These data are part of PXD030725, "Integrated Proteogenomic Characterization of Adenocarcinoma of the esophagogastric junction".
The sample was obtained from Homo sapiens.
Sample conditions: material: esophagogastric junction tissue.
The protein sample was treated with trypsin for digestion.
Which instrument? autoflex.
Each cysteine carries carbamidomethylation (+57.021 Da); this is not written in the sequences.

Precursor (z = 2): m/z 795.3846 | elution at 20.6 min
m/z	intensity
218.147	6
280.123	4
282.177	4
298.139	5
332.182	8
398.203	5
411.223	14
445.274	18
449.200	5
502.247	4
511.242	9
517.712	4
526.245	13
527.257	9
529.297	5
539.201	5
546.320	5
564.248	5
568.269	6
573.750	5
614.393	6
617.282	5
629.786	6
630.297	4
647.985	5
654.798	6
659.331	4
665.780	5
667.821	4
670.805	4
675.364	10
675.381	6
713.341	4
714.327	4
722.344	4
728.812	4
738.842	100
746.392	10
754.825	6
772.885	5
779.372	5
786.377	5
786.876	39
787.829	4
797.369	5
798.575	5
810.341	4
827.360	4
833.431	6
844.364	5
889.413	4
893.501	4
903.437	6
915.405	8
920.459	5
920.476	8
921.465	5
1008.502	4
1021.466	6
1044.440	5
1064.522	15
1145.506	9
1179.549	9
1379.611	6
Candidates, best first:
#1 LPAEN[+0.9840]GSSSAETLNAK [99%]
Monoisotopic mass: 1588.7580 Da | Precursor error: -2.1 ppm | Matched intensity: 61% | Protein match: Myosin light chain kinase, smooth muscle (MYLK, Q15746) | Protein's organism: Homo sapiens | Observed mass: 1588.755 Da | Order taken from the database: G6-S7, L13-N14, A15-K16
Peak assignments: 218.147 is y2, 445.274 is y4, 546.320 is y5, 675.364 is y6, 746.392 is y7, 833.431 is y8, 920.476 is y9, 1064.522 is y11, 1179.549 is y12, 654.798 is y13²⁺, 1379.611 is y14, 738.842 is y15²⁺, 282.177 is b3, 411.223 is b4, 526.245 is b5, 844.364 is b9, 915.405 is b10, 1044.440 is b11, 1145.506 is b12, 529.297 is y5-NH3, 903.437 is y9-NH3, 786.377 is parent-H2O²⁺, 786.876 is parent-NH3²⁺, 298.139 is int PAE